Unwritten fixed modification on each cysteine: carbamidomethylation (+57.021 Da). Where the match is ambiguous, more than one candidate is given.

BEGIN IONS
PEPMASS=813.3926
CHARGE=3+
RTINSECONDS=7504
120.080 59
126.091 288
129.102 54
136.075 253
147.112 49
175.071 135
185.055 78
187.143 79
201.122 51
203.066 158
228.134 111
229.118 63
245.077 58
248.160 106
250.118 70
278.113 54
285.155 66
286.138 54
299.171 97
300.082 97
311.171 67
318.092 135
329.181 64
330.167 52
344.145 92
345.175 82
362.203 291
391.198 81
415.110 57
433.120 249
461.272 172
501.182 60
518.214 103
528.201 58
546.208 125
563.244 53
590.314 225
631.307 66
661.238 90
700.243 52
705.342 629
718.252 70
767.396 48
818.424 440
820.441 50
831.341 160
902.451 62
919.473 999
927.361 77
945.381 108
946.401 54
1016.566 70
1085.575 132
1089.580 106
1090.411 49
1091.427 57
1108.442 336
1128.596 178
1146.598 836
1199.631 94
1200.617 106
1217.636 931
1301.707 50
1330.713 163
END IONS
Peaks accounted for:
- 147.112: y1 +K
- 248.160: y2 +T
- 362.203: y3 +N
- 461.272: y4 +V
- 590.314: y5 +E
- 705.342: y6 +D
- 818.424: y7 +I
- 919.473: y8 +T
- 1089.580: y9 +K[Acetyl]
- 1146.598: y10 +G
- 1217.636: y11 +A
- 1330.713: y12 +L
- 203.066: b2 +DS
- 318.092: b3 +D
- 433.120: b4 +D
- 546.208: b5 +L
- 718.252: b7 +DG
- 831.341: b8 +L
- 945.381: b9 +N
- 1108.442: b10 +Y
- 129.102: y1-H2O
- 345.175: y3-NH3
- 902.451: y8-NH3
- 1128.596: y10-H2O
- 1199.631: y11-H2O
- 1200.617: y11-NH3
- 185.055: b2-H2O
- 300.082: b3-H2O
- 415.110: b4-H2O
- 700.243: b7-H2O
- 927.361: b9-H2O
- 175.071: a2
- 201.122: internal DL-CO
- 228.134: internal LN
- 229.118: internal DL
- 245.077: internal DE
- 250.118: internal NY-CO
- 278.113: internal NY
- 285.155: internal GLN
- 286.138: internal LDG
- 299.171: internal AGK[Acetyl]
- 311.171: internal GK[Acetyl]T-H2O
- 329.181: internal GK[Acetyl]T
- 330.167: internal TID
- 344.145: internal DDL
- 391.198: internal LNY
- 126.091: imm(K(ac)-NH3)
- 136.075: imm(Y)
Possible peptides:
  DSDDLDGLNYLAGK[Acetyl]TIDEVNTK (confidence 90%)
Mods: acetylation on K14
Formula: C103H164N26O42
Bond coverage: 19 of 21
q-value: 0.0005
Protein match: Glucose-6-phosphate isomerase (pgi, P64194)
Protein positions: 338-359
Organism: Staphylococcus aureus

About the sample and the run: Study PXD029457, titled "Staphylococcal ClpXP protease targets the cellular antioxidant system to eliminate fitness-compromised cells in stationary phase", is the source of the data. The sample originates from Staphylococcus aureus. Digested with trypsin. The data come from Orbitrap Fusion Lumos.